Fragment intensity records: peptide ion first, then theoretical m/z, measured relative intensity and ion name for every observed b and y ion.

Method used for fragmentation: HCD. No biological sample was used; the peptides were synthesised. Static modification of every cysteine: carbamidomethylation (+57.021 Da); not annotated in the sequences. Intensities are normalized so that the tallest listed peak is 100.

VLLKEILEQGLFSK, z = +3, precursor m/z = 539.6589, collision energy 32
147.113(19) (y(1))
213.160(64) (b(2))
234.145(62) (y(2))
326.244(6) (b(3))
340.192(4) (y(6)++)
348.736(3) (b(6)++)
381.213(64) (y(3))
404.714(1) (y(7)++)
454.339(7) (b(4))
469.800(3) (b(8)++)
494.297(18) (y(4))
551.319(100) (y(5))
583.381(29) (b(5))
646.366(43) (y(11)++)
679.377(57) (y(6))
696.465(84) (b(6))
702.909(48) (y(12)++)
759.451(17) (y(13)++)
808.420(72) (y(7))
809.549(26) (b(7))
921.504(31) (y(8))
938.592(12) (b(8))
1034.588(20) (y(9))
1123.672(2) (b(10))
1163.631(38) (y(10))
1291.726(3) (y(11))

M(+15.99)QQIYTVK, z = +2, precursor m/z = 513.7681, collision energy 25
147.113(41) (y(1))
246.181(22) (y(2))
276.101(56) (b(2))
347.229(44) (y(3))
376.221(1) (y(6)++)
404.160(30) (b(3))
440.250(2) (y(7)++)
510.292(73) (y(4))
517.244(24) (b(4))
623.376(69) (y(5))
680.307(8) (b(5))
751.435(100) (y(6))
781.355(7) (b(6))
879.493(18) (y(7))
880.423(4) (b(7))

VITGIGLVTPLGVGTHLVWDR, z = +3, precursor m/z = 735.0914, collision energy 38
175.119(32) (y(1))
213.160(66) (b(2))
290.146(10) (y(2))
314.207(14) (b(3))
371.229(55) (b(4))
413.222(6) (y(6)++)
476.225(29) (y(3))
484.313(5) (b(5))
492.257(5) (y(8)++)
541.334(11) (b(6))
541.791(4) (y(9)++)
570.301(25) (y(10)++)
575.294(23) (y(4))
626.844(15) (y(11)++)
675.370(66) (y(12)++)
688.378(20) (y(5))
725.894(23) (y(13)++)
775.428(8) (y(14)++)
825.437(17) (y(6))
860.481(3) (y(16)++)
926.484(11) (y(7))
945.533(2) (y(18)++)
983.506(61) (y(8))
1082.574(14) (y(9))
1139.596(46) (y(10))
1252.680(17) (y(11))
1349.732(100) (y(12))
1450.780(25) (y(13))
1549.849(8) (y(14))

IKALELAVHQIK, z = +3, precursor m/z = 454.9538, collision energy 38
147.113(45) (y(1))
242.186(18) (b(2))
260.197(19) (y(2))
263.161(16) (y(4)++)
312.695(7) (y(5)++)
313.223(13) (b(3))
348.214(7) (y(6)++)
370.239(31) (b(7)++)
388.255(35) (y(3))
404.756(9) (y(7)++)
469.277(7) (y(8)++)
525.314(100) (y(4))
525.819(5) (y(9)++)
555.350(16) (b(5))
624.383(45) (y(5))
625.385(16) (y(11)++)
695.420(67) (y(6))
808.504(42) (y(7))
937.547(38) (y(8))
1050.631(7) (y(9))
1121.668(7) (y(10))

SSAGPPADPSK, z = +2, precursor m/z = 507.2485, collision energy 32
147.113(24) (y(1))
175.071(33) (b(2))
246.108(15) (b(3))
303.130(21) (b(4))
331.198(56) (y(3))
356.187(71) (y(7)++)
384.698(15) (y(8)++)
420.217(16) (y(9)++)
446.225(12) (y(4))
614.314(63) (y(6))
711.367(100) (y(7))
768.389(91) (y(8))
839.426(47) (y(9))

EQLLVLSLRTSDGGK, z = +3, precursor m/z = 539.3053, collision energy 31
147.113(8) (y(1))
204.134(1) (y(2))
258.108(12) (b(2))
261.156(22) (y(3))
371.193(3) (b(3))
417.227(3) (y(8)++)
460.743(17) (y(9)++)
517.285(83) (y(10)++)
564.262(1) (y(6))
566.820(100) (y(11)++)
623.362(69) (y(12)++)
679.904(58) (y(13)++)
720.363(2) (y(7))
833.448(3) (y(8))
920.480(12) (y(9))
1033.564(10) (y(10))
1132.632(5) (y(11))

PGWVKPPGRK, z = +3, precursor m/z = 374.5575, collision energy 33
147.113(8) (y(1))
155.081(17) (b(2))
229.148(5) (y(4)++)
277.674(47) (y(5)++)
333.192(12) (b(6)++)
341.161(51) (b(3))
341.722(7) (y(6)++)
360.235(5) (y(3))
391.256(3) (y(7)++)
440.229(11) (b(4))
457.288(74) (y(4))
484.295(4) (y(8)++)
512.806(19) (y(9)++)
554.341(100) (y(5))
568.324(10) (b(5))
682.436(13) (y(6))
781.504(5) (y(7))

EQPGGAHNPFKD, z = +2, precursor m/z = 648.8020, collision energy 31
258.108(35) (b(2))
262.140(21) (y(2))
409.208(4) (y(3))
471.725(3) (y(9)++)
506.261(19) (y(4))
520.251(89) (y(10)++)
584.281(3) (y(11)++)
620.304(11) (y(5))
757.363(9) (y(6))
791.343(5) (b(8))
828.400(3) (y(7))
885.421(7) (y(8))
942.443(11) (y(9))
1035.464(4) (b(10))
1039.496(100) (y(10))

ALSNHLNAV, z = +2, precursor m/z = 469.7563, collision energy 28
118.086(44) (y(1))
185.128(52) (b(2))
189.123(30) (y(2))
262.135(2) (b(5)++)
272.160(7) (b(3))
303.166(2) (y(3))
375.698(9) (b(7)++)
411.217(7) (b(8)++)
434.238(4) (y(8)++)
523.262(10) (b(5))
553.309(13) (y(5))
636.346(16) (b(6))
667.352(6) (y(6))
750.389(50) (b(7))
754.384(100) (y(7))
821.426(54) (b(8))
867.468(8) (y(8))

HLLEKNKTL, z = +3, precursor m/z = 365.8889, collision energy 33
132.102(22) (y(1))
233.150(6) (y(2))
251.150(100) (b(2))
302.195(1) (y(5)++)
361.245(7) (y(3))
364.234(30) (b(3))
368.211(2) (b(6)++)
423.258(3) (y(7)++)
432.259(7) (b(7)++)
475.287(6) (y(4))
482.782(3) (b(8)++)
493.277(13) (b(4))
603.382(5) (y(5))
621.372(4) (b(5))
732.425(5) (y(6))
735.415(2) (b(6))
845.509(3) (y(7))

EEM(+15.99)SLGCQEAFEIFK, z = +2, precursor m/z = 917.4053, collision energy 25
147.113(6) (y(1))
259.092(3) (b(2))
294.181(23) (y(2))
406.128(8) (b(3))
407.265(11) (y(3))
493.160(6) (b(4))
536.308(13) (y(4))
586.276(1) (y(9)++)
606.244(6) (b(5))
663.265(2) (b(6))
671.329(2) (y(11)++)
683.376(12) (y(5))
714.845(2) (y(12)++)
754.413(11) (y(6))
788.363(15) (y(13)++)
823.296(2) (b(7))
852.884(1) (y(14)++)
883.456(10) (y(7))
951.355(1) (b(8))
1011.515(11) (y(8))
1080.397(2) (b(9))
1151.434(2) (b(10))
1171.545(17) (y(9))
1228.567(100) (y(10))
1298.503(2) (b(11))
1341.651(13) (y(11))
1427.545(2) (b(12))
1428.683(16) (y(12))
1540.629(2) (b(13))
1575.718(1) (y(13))
1687.698(1) (b(14))

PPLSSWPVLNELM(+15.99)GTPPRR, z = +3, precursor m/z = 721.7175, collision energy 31
175.119(26) (y(1))
195.113(7) (b(2))
263.166(7) (y(4)++)
308.197(11) (b(3))
395.229(6) (b(4))
472.261(9) (y(8)++)
525.326(5) (y(4))
650.346(8) (y(11)++)
699.880(5) (y(12)++)
748.406(95) (y(13)++)
830.430(7) (y(7))
841.446(24) (y(14)++)
864.461(13) (b(8))
884.962(24) (y(15)++)
928.478(100) (y(16)++)
985.020(38) (y(17)++)
1033.546(64) (y(18)++)